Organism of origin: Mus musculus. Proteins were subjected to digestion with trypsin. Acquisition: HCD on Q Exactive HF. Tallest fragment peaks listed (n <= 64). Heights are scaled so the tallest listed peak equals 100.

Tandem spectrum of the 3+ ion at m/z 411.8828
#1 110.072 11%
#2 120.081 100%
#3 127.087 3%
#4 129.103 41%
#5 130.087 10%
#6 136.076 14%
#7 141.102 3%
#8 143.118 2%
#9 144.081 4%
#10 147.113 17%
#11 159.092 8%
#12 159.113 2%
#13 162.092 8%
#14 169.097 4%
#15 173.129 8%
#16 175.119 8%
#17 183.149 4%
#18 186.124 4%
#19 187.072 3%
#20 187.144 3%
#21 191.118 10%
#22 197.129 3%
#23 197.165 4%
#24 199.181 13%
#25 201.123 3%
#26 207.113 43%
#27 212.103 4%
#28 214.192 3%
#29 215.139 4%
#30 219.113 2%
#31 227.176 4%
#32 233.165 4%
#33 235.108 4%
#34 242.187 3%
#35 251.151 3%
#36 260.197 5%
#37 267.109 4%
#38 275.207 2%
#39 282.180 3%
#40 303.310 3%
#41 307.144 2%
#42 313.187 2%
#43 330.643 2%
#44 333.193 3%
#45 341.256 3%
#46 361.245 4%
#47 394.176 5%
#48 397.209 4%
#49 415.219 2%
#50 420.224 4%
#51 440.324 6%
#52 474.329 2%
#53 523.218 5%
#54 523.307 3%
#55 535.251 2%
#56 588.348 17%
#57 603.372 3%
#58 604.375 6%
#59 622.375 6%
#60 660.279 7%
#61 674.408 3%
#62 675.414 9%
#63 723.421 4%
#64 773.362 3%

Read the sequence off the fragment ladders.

The precursor at m/z 411.8828, charge 3+, has a neutral mass of 1232.627 Da.

y series, C-terminal end first, starting from the mass of water plus a proton (19.018):
y1 147.113: +128.095 = K
y2 307.144: +160.031 = C(+57.02)
y3 394.176: +87.032 = S
y4 523.218: +129.042 = E
y5 660.279: +137.061 = H
y6 773.362: +113.083 = L/I
What is left from the last y ion to MH+: 460.27 = a gap, not read here

These singly charged ions give only part of the sequence: [460.27]LHESC[Carbamidomethyl]K. Each L may be isoleucine.

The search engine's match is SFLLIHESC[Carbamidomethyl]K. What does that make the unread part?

SFLL accounts for the 460.27 gap (calc. 460.269).
Its calculated mass is 1232.622 Da, and the precursor gives 1232.627.

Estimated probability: 99%
Peak annotations:
- 110.072: immonium H
- 120.081: immonium F
- 129.103: y1-H2O
- 130.087: y1-NH3
- 147.113: y1
- 199.181: internal LL-CO
- 207.113: a2
- 227.176: internal LL
- 235.108: b2
- 251.151: internal IH
- 267.109: internal HE
- 307.144: y2
- 330.643: y5 2+
- 394.176: y3
- 523.218: y4
- 660.279: y5
- 773.362: y6